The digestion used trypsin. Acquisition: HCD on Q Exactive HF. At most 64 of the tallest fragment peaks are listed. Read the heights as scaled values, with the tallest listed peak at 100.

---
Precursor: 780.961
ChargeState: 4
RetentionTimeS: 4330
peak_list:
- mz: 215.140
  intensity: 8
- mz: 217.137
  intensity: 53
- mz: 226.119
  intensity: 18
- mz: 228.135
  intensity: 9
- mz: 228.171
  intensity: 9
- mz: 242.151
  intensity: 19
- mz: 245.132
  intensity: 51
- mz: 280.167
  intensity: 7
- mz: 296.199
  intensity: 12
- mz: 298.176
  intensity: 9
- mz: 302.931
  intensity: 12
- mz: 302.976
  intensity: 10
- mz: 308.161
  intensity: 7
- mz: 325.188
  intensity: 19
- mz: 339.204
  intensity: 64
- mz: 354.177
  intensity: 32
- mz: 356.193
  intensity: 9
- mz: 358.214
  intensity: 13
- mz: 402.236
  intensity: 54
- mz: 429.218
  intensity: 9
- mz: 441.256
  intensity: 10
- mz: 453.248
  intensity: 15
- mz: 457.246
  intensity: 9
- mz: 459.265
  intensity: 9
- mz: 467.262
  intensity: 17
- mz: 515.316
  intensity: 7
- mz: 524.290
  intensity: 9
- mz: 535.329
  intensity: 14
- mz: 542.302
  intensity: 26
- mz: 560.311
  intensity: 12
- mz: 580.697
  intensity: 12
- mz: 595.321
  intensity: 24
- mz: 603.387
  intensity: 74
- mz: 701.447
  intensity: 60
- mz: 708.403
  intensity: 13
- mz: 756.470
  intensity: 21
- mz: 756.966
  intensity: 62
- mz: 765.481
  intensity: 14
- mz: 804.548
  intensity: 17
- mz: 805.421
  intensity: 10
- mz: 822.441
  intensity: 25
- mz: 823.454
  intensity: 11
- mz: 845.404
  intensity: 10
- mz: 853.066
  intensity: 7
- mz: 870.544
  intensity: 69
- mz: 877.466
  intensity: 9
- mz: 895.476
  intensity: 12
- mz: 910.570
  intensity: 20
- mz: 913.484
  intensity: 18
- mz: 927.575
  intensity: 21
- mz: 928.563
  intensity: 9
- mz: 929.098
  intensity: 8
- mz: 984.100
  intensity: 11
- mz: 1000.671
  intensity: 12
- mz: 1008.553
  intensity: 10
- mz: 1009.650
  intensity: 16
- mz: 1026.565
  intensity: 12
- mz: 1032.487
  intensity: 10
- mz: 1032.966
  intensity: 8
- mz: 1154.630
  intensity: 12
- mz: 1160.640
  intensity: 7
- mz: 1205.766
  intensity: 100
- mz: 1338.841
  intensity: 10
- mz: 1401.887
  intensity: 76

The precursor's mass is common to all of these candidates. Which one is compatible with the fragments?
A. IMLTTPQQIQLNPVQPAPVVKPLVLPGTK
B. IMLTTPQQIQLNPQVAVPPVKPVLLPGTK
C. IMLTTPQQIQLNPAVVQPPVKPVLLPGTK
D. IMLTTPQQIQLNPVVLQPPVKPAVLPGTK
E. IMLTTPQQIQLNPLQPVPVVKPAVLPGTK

Answer: E
Counting the matched b and y ions gives 13 for A, 13 for B, 13 for C, 15 for D and 20 for E.

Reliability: confident
What each peak is: 215.140: LT internal, 217.137: a2+, 226.119: PQ internal, 228.135: LN internal, 228.171: VK internal, 242.151: QI internal, 245.132: b2+, 296.199: VPV internal, 325.188: LNP internal, 339.204: PLQ internal, 354.177: PQQ internal, 356.193: QLN internal, 358.214: b3+, 402.236: y4+, 441.256: b4-H2O+, 453.248: QLNP internal, 459.265: b4+, 467.262: PQQI internal, 515.316: y5+, 535.329: PLQPV internal, 542.302: b5-H2O+, 560.311: b5+, 580.697: y17+++, 595.321: PQQIQ internal, 603.387: y12++, 701.447: y14++, 708.403: PQQIQL internal, 756.470: y15-H2O++, 756.966: y15-NH3++, 765.481: y15++, 870.544: y17++, 895.476: b8-H2O+, 910.570: y9+, 913.484: b8+, 927.575: y18++, 984.100: y19++, 1008.553: b9-H2O+, 1009.650: y10+, 1026.565: b9+, 1154.630: b10+, 1205.766: y12+, 1401.887: y14+